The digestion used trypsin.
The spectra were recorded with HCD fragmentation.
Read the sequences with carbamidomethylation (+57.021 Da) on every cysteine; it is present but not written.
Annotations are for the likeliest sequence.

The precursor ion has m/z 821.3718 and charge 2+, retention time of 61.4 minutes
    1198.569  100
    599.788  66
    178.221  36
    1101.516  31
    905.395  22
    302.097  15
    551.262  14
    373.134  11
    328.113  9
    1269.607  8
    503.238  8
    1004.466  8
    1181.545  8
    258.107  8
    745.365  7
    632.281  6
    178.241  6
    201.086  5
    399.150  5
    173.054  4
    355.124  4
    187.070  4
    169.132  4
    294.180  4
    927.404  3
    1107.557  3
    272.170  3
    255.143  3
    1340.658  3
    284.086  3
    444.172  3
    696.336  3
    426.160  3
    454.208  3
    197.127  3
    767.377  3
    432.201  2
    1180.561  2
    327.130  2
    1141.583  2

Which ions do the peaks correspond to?
  272.170 y2 +PR
  432.201 y3 +C
  503.238 y4 +A
  632.281 y5 +E
  745.365 y6 +L
  905.395 y7 +C
  1004.466 y8 +V
  1101.516 y9 +P
  551.262 y9++
  1198.569 y10 +P
  599.788 y10++
  1269.607 y11 +A
  173.054 b2 +DG
  302.097 b3 +E
  373.134 b4 +A
  444.172 b5 +A
  255.143 y2-NH3
  1180.561 y10-H2O
  1181.545 y10-NH3
  284.086 b3-H2O
  355.124 b4-H2O
  426.160 b5-H2O
  169.132 int(PV-CO)
  187.070 int(GE)
  197.127 int(PV)
  201.086 int(EA)
  258.107 int(GEA)
  294.180 int(PPV)
  454.208 int(PPVC)
  696.336 int(PPVCLE)

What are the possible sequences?
DGEAAPPVCLEACPR [0.99]

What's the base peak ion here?
The ion observed at m/z 1198.569 is y10. It represents the last 10 residues (PPVCLEACPR), charge 1+.